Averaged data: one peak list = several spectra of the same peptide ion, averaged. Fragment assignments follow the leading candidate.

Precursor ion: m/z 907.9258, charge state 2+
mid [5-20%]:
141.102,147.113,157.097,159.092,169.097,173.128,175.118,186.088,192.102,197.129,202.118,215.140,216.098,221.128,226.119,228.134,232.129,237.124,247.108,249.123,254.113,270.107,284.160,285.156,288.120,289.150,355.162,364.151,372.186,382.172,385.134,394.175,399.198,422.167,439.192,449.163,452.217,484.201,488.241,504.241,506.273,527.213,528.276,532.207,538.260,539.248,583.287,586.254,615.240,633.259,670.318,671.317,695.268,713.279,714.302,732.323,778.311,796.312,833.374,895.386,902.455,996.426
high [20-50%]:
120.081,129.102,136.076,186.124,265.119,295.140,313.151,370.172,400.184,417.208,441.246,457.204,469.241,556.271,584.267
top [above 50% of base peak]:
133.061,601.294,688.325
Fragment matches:
F immonium 120.081
GV-28 internal 129.102
y1 133.061
Y immonium 136.076
GV internal 157.097
QG internal 186.088
TL-18 internal 197.129
TL internal 215.140
SQ internal 216.098
TF-28 internal 221.128
y2 232.129
a2 237.124
b2-18 247.108
TF internal 249.123
b2 265.119
GET-18 internal 270.107
QGV internal 285.156
GET internal 288.120
y3 289.150
PSQ-18 internal 295.140
PSQ internal 313.151
TFD internal 364.151
PSQG internal 370.172
SQGV internal 372.186
b3-18 394.175
y4-18 399.198
y4-17 400.184
y4 417.208
FDGE internal 449.163
PSQGV internal 469.241
y5 504.241
b4 527.213
y6-18 583.287
y6-17 584.267
y6 601.294
y7-18 670.318
y7 688.325
b6-18 695.268
b6 713.279
b7-18 796.312
b8-18 895.386
y9 902.455
b9-18 996.426
Leading candidate: YTFDGETVTLSPSQGVN [0.99]
Mods: none | Elemental formula: C79H119N19O30 | Monoisotopic mass: 1813.8370 Da | Matched intensity: 66% | From protein: Aldose 1-epimerase (galM, P0A9C3) | Position in protein: 85-101 | Species: Escherichia coli

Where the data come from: Source species: Escherichia coli. Peptides were fragmented with HCD.